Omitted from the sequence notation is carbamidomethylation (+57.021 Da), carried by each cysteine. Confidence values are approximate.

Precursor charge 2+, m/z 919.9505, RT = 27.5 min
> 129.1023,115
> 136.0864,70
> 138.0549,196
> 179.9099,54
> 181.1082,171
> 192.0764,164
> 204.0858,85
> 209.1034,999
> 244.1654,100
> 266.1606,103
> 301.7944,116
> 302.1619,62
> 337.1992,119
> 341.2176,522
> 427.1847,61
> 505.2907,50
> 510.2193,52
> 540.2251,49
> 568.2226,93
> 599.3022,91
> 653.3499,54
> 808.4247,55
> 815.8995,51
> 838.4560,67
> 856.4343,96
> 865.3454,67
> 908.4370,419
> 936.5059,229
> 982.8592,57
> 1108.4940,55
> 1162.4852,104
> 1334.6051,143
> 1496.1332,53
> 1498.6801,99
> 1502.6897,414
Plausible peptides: {"AHKPAPEEAPPDEEPPK": 0.99}
Precursor mass error: +1.0 ppm | Source protein: Rod outer segment membrane protein 1 (Rom1, P32958) | Organism: Mus musculus | Measured neutral mass: 1837.886 Da | Cleavage: one end was not made by the enzyme | Order not fixed by the main ion series: A1-H2, P4-A5, P6-A9, P10-D12, P16-K17
Annotation:
| m/z | ion |
|---|---|
| 244.1654 | y2 |
| 341.2176 | y3 |
| 599.3022 | y5 |
| 908.4370 | y8 |
| 1334.6051 | y12 |
| 1502.6897 | y14 |
| 815.8995 | y15++ |
| 209.1034 | b2 |
| 337.1992 | b3 |
| 505.2907 | b5 |
| 1498.6801 | b14 |
| 129.1023 | y1-H2O |
| 181.1082 | a2 |
| 266.1606 | HK internal |
| 427.1847 | APEE internal |
| 568.2226 | PPDEE internal |

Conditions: The study's record names Bos taurus and Mus musculus. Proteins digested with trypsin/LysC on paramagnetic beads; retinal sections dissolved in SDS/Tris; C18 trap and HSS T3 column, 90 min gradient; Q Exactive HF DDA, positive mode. Experimental condition: material: retina serial section; section number: 3. Protease: trypsin. Fragment spectra were generated by HCD and measured on Q Exactive HF.